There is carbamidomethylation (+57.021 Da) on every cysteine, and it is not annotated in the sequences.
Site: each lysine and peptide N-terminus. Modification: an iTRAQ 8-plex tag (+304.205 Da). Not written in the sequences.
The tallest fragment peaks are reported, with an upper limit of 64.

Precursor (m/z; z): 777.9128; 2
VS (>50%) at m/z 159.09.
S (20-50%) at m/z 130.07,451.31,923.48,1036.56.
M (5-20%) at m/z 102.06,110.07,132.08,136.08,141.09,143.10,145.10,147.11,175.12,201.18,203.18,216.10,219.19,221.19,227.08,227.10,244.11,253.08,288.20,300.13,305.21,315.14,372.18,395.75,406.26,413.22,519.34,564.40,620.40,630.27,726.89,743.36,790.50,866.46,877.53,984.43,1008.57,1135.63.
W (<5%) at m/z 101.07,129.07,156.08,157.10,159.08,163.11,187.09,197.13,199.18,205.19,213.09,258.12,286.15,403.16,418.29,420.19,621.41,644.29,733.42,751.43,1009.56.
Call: TITMDGLVWGAS
Assignment confidence: 99%
Monoisotopic mass: 1553.8066 Da
Matched intensity: 40%
Source protein: Elongation factor 1-beta (C7M84_016369, A0A3R7Q0U5)
Protein positions: 158-169
Species: Penaeus vannamei
Precursor neutral mass: 1553.811 Da
Residues whose order the peaks leave open: W9-S12
Marked peaks:
420.19	y4+
406.26	b1+
519.34	b2+
620.40	b3+
751.43	b4+
866.46	b5+
923.48	b6+
1036.56	b7+
1135.63	b8+
159.08	y2-H2O+
216.10	y3-H2O+
733.42	b4-H2O+
1008.57	a7+
315.14	int(WGA)
159.09	imm(W)

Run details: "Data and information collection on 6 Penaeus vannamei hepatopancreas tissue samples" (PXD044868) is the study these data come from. This one is from Penaeus vannamei. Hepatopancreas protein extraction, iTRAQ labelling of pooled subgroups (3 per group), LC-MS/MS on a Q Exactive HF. Sample conditions: material: hepatopancreas; treatment: white spot syndrome virus infection; time: 12 h post infection. Digestion: trypsin. Source instrument: Q Exactive HF.